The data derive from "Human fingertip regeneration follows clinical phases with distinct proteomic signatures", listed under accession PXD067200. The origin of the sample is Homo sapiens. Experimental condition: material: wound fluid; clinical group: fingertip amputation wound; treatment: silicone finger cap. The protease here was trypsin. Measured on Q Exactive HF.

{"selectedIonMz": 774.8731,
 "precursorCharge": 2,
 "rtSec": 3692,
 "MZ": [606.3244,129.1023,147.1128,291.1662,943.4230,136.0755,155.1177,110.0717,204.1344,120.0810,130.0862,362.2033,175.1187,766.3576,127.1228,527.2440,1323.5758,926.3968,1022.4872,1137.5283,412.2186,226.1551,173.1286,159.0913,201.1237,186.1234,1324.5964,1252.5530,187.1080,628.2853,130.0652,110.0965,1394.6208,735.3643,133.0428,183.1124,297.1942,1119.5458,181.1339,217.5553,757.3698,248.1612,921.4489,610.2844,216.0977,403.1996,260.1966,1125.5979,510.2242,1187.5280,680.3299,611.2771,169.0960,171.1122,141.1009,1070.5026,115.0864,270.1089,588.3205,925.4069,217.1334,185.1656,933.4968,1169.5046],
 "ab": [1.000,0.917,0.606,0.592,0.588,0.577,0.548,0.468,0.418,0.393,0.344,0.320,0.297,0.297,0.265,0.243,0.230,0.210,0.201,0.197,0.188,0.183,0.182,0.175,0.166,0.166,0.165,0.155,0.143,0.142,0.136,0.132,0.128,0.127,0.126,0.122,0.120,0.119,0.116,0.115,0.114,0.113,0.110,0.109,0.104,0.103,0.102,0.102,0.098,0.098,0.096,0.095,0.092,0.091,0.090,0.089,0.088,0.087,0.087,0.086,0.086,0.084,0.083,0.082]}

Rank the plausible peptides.
(+26.02)-KAADDTWEPFASGK
Confidence: probable, 90%
Competing matches: none found

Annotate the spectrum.
y6 606.3244
y1-H2O 129.1023
y1 147.1128
y3 291.1662
b8 943.4230
b1 155.1177
y2 204.1344
Imm-F 120.0810
y1-NH3 130.0862
y4 362.2033
parent-NH3^2 766.3576
a1 127.1228
b5 527.2440
y12 1323.5758
b8-NH3 926.3968
y9 1022.4872
y10 1137.5283
b4 412.2186
b2 226.1551
Imm-W 159.0913
y2-H2O 186.1234
y11 1252.5530
y2-NH3 187.1080
b6 628.2853
y13 1394.6208
y7 735.3643
b3 297.1942
y8 921.4489
b6-H2O 610.2844
internal ASG 216.0977
internal PFAS 403.1996
b5-NH3 510.2242
b10 1187.5280
b6-NH3 611.2771
y6-H2O 588.3205
b8-H2O 925.4069
b10-H2O 1169.5046

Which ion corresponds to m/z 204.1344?
m/z 204.1344 corresponds to y2, i.e. the last 2 residues (GK), charge 1+.

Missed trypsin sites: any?
Uncut after K1; total 1.

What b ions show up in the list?
b1, b2, b3, b4, b5, b6, b8 and b10.

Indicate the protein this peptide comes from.
Transthyretin (TTR, P02766), residues 55 to 68.